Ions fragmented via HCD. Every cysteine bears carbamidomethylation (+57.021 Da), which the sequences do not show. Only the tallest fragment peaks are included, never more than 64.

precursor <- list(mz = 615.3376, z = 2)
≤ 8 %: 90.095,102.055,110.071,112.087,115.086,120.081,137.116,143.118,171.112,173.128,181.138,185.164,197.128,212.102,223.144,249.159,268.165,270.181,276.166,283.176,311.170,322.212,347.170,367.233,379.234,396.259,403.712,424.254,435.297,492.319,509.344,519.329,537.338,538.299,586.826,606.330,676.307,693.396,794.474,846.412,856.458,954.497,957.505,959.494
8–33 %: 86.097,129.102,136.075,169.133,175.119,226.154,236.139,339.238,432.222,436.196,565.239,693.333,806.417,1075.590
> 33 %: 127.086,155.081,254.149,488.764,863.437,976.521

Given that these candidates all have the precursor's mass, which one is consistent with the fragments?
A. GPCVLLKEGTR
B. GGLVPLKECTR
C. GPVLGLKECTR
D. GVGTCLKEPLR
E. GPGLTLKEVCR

The answer is GPVLGLKECTR, option C. How many b and y ions match? 7 for A, 13 for B, 22 for C, 2 for D and 6 for E.

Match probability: 99%
Fragment matches: 86.097 -> Imm-L/I; 102.055 -> Imm-E; 112.087 -> Imm-R-NH3; 127.086 -> a2; 143.118 -> int(LG-CO); 155.081 -> b2; 169.133 -> int(PV-CO); 171.112 -> int(LG); 175.119 -> y1; 197.128 -> int(PV); 226.154 -> a3; 236.139 -> b3-H2O; 254.149 -> b3; 270.181 -> int(VLG); 276.166 -> y2; 339.238 -> a4; 347.170 -> y5²⁺; 367.233 -> b4; 396.259 -> a5; 403.712 -> y6²⁺; 424.254 -> b5; 432.222 -> y7²⁺; 436.196 -> y3; 488.764 -> y8²⁺; 509.344 -> a6; 519.329 -> b6-H2O; 537.338 -> b6; 538.299 -> y9²⁺; 565.239 -> y4; 586.826 -> y10²⁺; 606.330 -> precursor-H2O²⁺; 676.307 -> y5-NH3; 693.333 -> y5; 794.474 -> b8; 806.417 -> y6; 846.412 -> y7-NH3; 863.437 -> y7; 954.497 -> b9; 959.494 -> y8-NH3; 976.521 -> y8; 1075.590 -> y9